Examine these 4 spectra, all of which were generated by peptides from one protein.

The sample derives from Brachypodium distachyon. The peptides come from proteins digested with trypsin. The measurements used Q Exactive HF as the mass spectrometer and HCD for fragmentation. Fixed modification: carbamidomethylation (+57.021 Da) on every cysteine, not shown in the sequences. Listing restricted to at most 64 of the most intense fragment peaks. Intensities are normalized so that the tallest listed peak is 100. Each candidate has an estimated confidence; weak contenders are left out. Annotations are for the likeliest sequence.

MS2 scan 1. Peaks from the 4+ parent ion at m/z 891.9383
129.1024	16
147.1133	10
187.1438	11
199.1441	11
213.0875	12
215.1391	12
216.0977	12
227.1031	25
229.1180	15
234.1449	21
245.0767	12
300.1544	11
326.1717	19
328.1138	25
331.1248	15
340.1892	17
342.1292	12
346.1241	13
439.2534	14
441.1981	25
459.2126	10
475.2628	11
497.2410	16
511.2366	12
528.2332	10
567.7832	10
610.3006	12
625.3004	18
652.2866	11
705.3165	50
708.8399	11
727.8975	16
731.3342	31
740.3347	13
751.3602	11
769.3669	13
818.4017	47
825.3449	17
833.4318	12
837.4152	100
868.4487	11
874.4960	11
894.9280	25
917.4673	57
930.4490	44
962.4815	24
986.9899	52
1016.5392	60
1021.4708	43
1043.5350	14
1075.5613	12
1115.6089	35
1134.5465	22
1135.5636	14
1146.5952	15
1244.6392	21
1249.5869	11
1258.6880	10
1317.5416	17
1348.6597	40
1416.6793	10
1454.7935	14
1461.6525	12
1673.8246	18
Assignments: y1 = 147.1133; y2 = 234.1449; y7 = 833.4318; y8 = 962.4815; y9 = 1075.5613; y10 = 1146.5952; y12 = 1348.6597; y15 = 1673.8246; y15^2 = 837.4152; y16^2 = 894.9280; y17^2 = 930.4490; y18^2 = 986.9899; y19^2 = 1043.5350; b2 = 216.0977; b3 = 331.1248; b8 = 825.3449; b10 = 1021.4708; b10^2 = 511.2366; b11 = 1134.5465; b11^2 = 567.7832; b12 = 1249.5869; b12^2 = 625.3004; b14^2 = 740.3347; y1-H2O = 129.1024; b14-H2O = 1461.6525; b14-H2O^2 = 731.3342; int(TI-CO) = 187.1438; int(DP) = 213.0875; int(TI) = 215.1391; int(PE) = 227.1031; int(LD) = 229.1180; int(DE) = 245.0767; int(LAD) = 300.1544; int(PEV) = 326.1717; int(DET-H2O) = 328.1138; int(DPE) = 342.1292; int(DET) = 346.1241; int(DPEV) = 441.1981; int(PEVSD) = 528.2332
Match: SQDVHSNGPVLDETILADPEVSDAIENEKEVSK 0.99

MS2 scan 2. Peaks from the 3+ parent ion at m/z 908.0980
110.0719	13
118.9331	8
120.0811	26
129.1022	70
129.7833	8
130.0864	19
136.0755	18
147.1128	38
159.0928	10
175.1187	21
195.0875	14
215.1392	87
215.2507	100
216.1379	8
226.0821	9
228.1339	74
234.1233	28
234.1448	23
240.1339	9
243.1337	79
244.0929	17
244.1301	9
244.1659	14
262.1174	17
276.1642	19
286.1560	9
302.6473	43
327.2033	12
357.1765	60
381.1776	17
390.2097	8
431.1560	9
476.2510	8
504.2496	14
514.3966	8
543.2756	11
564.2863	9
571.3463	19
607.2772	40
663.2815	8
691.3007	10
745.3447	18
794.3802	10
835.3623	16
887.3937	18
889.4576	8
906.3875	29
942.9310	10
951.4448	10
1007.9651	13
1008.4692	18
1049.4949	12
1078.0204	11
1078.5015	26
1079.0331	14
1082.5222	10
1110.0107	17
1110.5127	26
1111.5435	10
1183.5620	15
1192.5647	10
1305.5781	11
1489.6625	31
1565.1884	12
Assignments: y1 = 147.1128; y2 = 234.1448; y3 = 381.1776; y5 = 607.2772; y7 = 835.3623; y8 = 906.3875; y16^2 = 887.3937; y17^2 = 951.4448; y18^2 = 1007.9651; y20^2 = 1110.0107; y21^2 = 1183.5620; b2 = 243.1337; b3 = 357.1765; b4 = 504.2496; y1-H2O = 129.1022; y1-NH3 = 130.0864; y2-H2O = 216.1379; y5-CH4SO = 543.2756; y17-NH3^2 = 942.9310; y20-CH4SO^2 = 1078.0204; b6-NH3 = 691.3007; b19-H2O^2 = 1049.4949; a2 = 215.1392; a4 = 476.2510; int(EN-H2O) = 226.0821; int(NF-CO) = 234.1233; int(EN) = 244.0929; int(NF) = 262.1174; immonium H = 110.0719; immonium F = 120.0811; y18^2 M+1 = 1008.4692; y20^2 M+1 = 1110.5127
Match: LENFGFIQSRPGGEFHANNPEM[Oxidation]SK 0.99

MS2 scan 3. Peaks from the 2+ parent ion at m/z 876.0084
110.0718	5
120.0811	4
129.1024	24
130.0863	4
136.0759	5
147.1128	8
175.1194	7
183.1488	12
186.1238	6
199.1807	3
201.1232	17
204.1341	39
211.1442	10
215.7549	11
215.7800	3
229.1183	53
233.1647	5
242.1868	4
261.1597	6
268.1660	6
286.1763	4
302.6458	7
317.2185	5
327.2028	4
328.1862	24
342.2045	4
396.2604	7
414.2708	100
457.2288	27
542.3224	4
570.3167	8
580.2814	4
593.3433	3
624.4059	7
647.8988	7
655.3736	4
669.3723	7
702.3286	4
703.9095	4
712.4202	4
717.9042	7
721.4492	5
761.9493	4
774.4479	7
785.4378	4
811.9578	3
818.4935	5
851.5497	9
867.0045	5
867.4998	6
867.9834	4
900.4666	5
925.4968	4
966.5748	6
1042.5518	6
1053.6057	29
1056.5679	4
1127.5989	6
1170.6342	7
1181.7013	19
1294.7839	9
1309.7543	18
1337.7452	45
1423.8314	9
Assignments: y1 = 147.1128; y2 = 204.1341; y3 = 317.2185; y4 = 414.2708; y6 = 624.4059; y8 = 851.5497; y9 = 966.5748; y10 = 1053.6057; y11 = 1181.7013; y12 = 1294.7839; y12^2 = 647.8988; y13 = 1423.8314; y13^2 = 712.4202; y14^2 = 761.9493; y15^2 = 818.4935; b2 = 229.1183; b3 = 328.1862; b4 = 457.2288; b5 = 570.3167; b7 = 785.4378; b8 = 900.4666; b9 = 1056.5679; b10 = 1127.5989; b12 = 1337.7452; b12^2 = 669.3723; b13^2 = 717.9042; b14^2 = 774.4479; y1-H2O = 129.1024; y1-NH3 = 130.0863; y2-H2O = 186.1238; y4-H2O = 396.2604; y13-NH3^2 = 703.9095; a2 = 201.1232; a5 = 542.3224; a12 = 1309.7543; precursor-H2O^2 = 867.0045; precursor-NH3^2 = 867.4998; int(PI-CO) = 183.1488; int(PI) = 211.1442; int(LK) = 242.1868; int(PIG) = 268.1660; int(LVE) = 342.2045
Match: DLVELKSDRAPIPIGK 0.99

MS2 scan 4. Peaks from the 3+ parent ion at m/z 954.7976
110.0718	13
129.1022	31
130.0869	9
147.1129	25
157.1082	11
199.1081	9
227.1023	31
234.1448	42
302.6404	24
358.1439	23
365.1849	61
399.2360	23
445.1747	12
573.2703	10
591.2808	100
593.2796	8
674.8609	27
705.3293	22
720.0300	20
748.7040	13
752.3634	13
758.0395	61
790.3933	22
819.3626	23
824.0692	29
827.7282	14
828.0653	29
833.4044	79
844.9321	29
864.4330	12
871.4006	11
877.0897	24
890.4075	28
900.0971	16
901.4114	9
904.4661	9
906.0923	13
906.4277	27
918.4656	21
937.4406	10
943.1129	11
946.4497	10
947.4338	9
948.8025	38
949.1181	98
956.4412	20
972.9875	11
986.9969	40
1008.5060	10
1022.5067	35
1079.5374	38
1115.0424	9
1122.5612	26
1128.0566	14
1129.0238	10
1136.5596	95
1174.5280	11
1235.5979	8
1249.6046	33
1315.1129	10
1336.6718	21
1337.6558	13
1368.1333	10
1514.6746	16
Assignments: y1 = 147.1129; y2 = 234.1448; y3 = 365.1849; y5 = 591.2808; y6 = 705.3293; y7 = 819.3626; y8 = 890.4075; y10 = 1174.5280; y14 = 1514.6746; b3 = 399.2360; b7 = 864.4330; b11^2 = 674.8609; b15^2 = 844.9321; b16^2 = 918.4656; b17^2 = 986.9969; b18^2 = 1022.5067; b19^2 = 1079.5374; b20^2 = 1136.5596; b22^2 = 1249.6046; b23^2 = 1315.1129; y1-H2O = 129.1022; y1-NH3 = 130.0869; y5-H2O = 573.2703; b20-NH3^2 = 1128.0566; precursor-H2O^3 = 948.8025; precursor-NH3^3 = 949.1181; int(PE-CO) = 199.1081; int(PE) = 227.1023; int(PEM) = 358.1439; int(PEMS) = 445.1747; immonium H = 110.0718
Match: RLENFGFIQSRPGGEFHANNPEMSK 0.99

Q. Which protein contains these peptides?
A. glutamate synthase (ferredoxin) (LOC100827937, I1GRK9).